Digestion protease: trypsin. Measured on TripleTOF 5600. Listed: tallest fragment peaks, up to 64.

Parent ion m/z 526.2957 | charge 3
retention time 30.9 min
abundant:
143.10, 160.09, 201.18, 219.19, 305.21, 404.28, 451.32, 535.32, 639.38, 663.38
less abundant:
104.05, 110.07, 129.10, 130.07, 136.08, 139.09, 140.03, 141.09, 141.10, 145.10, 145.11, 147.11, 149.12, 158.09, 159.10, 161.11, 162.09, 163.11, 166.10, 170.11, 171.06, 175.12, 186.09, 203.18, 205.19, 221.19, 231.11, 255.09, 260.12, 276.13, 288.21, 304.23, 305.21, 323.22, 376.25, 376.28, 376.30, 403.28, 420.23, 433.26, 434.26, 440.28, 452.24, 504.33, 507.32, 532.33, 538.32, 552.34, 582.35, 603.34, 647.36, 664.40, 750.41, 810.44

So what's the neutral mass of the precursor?
Computed: 1575.865 Da. Method: (m/z − 1.00728) × 3.

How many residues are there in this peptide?
Number of residues: 8.

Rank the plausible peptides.
[iTRAQ8plex]-VMQFQGMK[iTRAQ8plex]
Certainty: 0.99
Lower-ranked matches: n/a

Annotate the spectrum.
404.28 → b1
451.32 → y1
535.32 → b2
663.38 → b3
639.38 → y3
305.21 → whole tag
104.05 → imm(M)
582.35 → y2
810.44 → b4
376.28 → a1
507.32 → a2
750.41 → y4-NH3

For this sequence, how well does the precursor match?
Calc. m/z 526.2982, error -4.7 ppm.

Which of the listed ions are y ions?
y1, y2 and y3.

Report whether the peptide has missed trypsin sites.
No.

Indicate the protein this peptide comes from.
Legumain (Lgmn, O89017), residues 282 to 289.